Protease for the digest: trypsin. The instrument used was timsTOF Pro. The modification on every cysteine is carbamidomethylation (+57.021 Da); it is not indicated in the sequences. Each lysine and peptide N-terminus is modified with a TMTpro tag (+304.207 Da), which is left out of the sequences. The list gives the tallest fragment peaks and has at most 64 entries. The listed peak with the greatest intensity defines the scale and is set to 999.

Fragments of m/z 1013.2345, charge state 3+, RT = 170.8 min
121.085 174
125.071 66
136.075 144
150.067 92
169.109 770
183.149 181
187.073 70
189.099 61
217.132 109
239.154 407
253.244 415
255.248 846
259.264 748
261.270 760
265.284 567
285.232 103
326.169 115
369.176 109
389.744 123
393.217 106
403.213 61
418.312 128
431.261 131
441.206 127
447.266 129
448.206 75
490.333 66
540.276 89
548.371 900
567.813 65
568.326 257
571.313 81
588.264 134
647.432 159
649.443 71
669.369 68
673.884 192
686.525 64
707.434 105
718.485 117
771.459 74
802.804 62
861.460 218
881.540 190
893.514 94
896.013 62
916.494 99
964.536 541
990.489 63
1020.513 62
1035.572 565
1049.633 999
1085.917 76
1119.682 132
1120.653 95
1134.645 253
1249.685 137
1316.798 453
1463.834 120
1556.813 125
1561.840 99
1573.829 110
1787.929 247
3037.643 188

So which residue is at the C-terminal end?
K (lysine).

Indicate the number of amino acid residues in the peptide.
It has 24 residues.

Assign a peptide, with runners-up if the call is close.
1. IAAFADAAVDPIDFPVAPAYAVPK: 0.99

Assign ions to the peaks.
- y7, 1049.633
- y2, 548.371
- b8, 1035.572
- b7, 964.536
- y10, 1316.798
- b9, 1134.645
- y5, 881.540
- y3, 647.432
- Imm-Y, 136.075
- b10, 1249.685
- b13-18, 1556.813
- y11, 1463.834
- y4, 718.485
- int DPI, 326.169
- b4, 707.434
- y12-17, 1561.840
- y8, 1120.653
- b6, 893.514

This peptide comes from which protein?
Acetyl-CoA acetyltransferase, mitochondrial (Acat1, G3I0C8), residues 309 to 332.

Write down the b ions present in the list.
b4, b6, b7, b8, b9 and b10.